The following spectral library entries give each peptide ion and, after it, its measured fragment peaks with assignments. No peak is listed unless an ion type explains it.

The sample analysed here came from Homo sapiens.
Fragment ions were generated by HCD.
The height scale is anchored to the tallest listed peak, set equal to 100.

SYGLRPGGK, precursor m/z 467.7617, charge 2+
129.103	3	y1-H2O
130.087	3	y1-NH3
136.077	15	Imm-Y
147.114	2	y1
204.136	1	y2
223.109	100	a2
251.104	11	b2
261.158	1	y3
308.126	7	b3
327.216	5	int. GLR
340.200	1	y4-H2O
342.713	6	y7++
358.210	11	y4
415.729	1	y8-NH3++
424.245	17	y8++
458.754	1	precursor-H2O++
490.280	2	int. YGLR
514.313	8	y5
549.316	1	a5
577.313	6	b5
627.398	8	y6
667.397	6	y7-NH3
684.419	98	y7
788.403	3	b8
847.482	4	y8
Confidence: very strong

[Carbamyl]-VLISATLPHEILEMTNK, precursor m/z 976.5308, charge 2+
129.102	11	y1-H2O
143.081	38	b1
147.113	7	y1
183.149	2	int. LP-CO
199.180	5	int. LI-CO
201.123	4	int. IS
207.124	2	int. PH-CO
211.144	2	int. LP
215.139	3	int. TL
227.175	7	int. LI
228.171	4	a2
235.119	12	int. PH
242.113	5	int. SAT-H2O
243.133	2	int. EI
256.165	100	b2
260.124	4	int. SAT
261.155	9	y2
267.109	2	int. HE
296.197	6	int. LIS-H2O
314.207	5	int. LIS
341.254	5	a3
356.218	2	int. EIL
362.203	11	y3
364.161	10	int. PHE
369.249	41	b3
373.207	6	int. ISAT
438.270	17	b4-H2O
449.252	4	int. TLPH
456.281	18	b4
477.245	15	int. LPHE
493.245	10	y4
493.278	2	int. HEIL
509.308	14	b5-H2O
557.784	3	y9++
590.330	13	int. PHEIL
606.308	8	y10++
610.354	10	b6-H2O
622.282	7	y5
628.366	5	b6
719.371	17	int. PHEILE
723.444	2	b7-H2O
735.370	11	y6
848.454	6	y7
1114.555	6	y9
1193.595	6	y10-H2O
1194.589	7	y10-NH3
1211.607	47	y10
1324.694	5	y11
1425.741	8	y12
1496.771	6	y13
1583.810	19	y14
1696.895	5	y15
Confidence: very strong

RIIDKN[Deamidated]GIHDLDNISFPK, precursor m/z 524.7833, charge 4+
120.081	19	Imm-F
129.102	40	y1-H2O
130.086	10	y1-NH3
147.113	17	y1
183.113	3	int. IS-H2O
200.140	5	int. NI-CO
201.124	12	int. IS
207.113	5	int. SF-CO
226.155	18	y2-H2O
228.135	4	int. NI
229.119	5	int. ID
230.078	3	int. DN
235.107	2	int. SF
242.198	6	a2
244.130	5	int. DK
244.166	100	y2
253.093	8	int. HD
253.167	3	b2-NH3
270.193	14	b2
308.172	4	int. GIH
343.161	3	int. LDN
350.201	3	b9+++
355.282	8	a3
362.210	6	b6-H2O++
371.217	16	b6++
383.277	17	b3
388.545	5	b10+++
391.234	14	y3
414.234	2	int. KN[Deamidated]GI
423.200	10	int. N[Deamidated]GIH
456.270	5	b8++
478.267	27	y4
481.205	4	int. HDLD
481.278	4	b4-NH3
498.304	51	b4
515.793	3	b9-H2O++
573.308	4	b10-H2O++
582.313	15	b10++
591.351	5	y5
593.299	5	y10++
626.399	11	b5
638.855	4	b11++
687.364	4	b12-H2O++
696.369	12	b12++
705.395	4	y6
735.872	3	y13++
741.426	8	b6
744.381	3	b13-H2O++
744.880	5	b13-NH3++
745.381	5	b13-NH3++ iso1
753.390	17	b13++
798.450	3	b7
820.421	11	y7
883.542	3	a8
911.532	2	b8
933.507	2	y8
1048.527	5	y9
Confidence: very strong